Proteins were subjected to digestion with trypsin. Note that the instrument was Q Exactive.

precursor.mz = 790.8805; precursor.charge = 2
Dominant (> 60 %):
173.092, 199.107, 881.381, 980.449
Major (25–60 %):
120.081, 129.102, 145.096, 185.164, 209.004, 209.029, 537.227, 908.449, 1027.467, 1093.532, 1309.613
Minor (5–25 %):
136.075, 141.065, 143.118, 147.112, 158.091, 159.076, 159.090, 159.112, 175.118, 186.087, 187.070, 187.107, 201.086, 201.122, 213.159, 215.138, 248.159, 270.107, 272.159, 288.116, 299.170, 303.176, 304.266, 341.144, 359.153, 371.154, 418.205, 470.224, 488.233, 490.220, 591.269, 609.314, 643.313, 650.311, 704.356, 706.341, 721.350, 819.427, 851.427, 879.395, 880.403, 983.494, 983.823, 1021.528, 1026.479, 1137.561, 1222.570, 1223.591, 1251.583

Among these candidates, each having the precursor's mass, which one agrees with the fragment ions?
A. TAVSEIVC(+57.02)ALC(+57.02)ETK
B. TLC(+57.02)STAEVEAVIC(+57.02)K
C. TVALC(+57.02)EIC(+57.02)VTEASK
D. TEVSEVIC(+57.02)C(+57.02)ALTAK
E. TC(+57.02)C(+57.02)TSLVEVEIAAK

TAVSEIVC(+57.02)ALC(+57.02)ETK, labeled A.

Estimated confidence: fairly high, 90%
Fragment annotation: y1 +K 147.11; y2 +T 248.16; y4 +C(+57.02)E 537.23; y5 +L 650.31; y6 +A 721.35; y7 +C(+57.02) 881.38; y8 +V 980.45; y9 +I 1093.53; y10 +E 1222.57; y11 +S 1309.61; b2 +TA 173.09; b3 +V 272.16; b5 +SE 488.23; y1-H2O 129.10; b5-H2O 470.22; a2 145.10